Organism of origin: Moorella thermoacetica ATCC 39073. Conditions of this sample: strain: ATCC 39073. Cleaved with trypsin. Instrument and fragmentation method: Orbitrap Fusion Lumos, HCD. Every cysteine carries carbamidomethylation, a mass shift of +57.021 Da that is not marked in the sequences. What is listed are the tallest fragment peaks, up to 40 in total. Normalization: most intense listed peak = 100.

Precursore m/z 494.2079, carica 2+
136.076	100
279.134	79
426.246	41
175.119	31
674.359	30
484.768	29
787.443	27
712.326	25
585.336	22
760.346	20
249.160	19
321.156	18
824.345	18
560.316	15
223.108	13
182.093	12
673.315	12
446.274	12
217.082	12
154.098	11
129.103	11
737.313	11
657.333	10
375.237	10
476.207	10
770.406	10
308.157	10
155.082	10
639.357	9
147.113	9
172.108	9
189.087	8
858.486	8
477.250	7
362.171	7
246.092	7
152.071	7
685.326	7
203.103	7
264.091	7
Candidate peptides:
- YSDDNM(ox)VK, probability 90%
Elemental formula: C40H62N10O17S; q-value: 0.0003
Peak labels:
129.10,y1-H2O+
136.08,Y immonium
147.11,y1+
223.11,a2+
673.32,y6-CH4SO+
737.31,y6+
760.35,y7-CH4SO+
824.35,y7+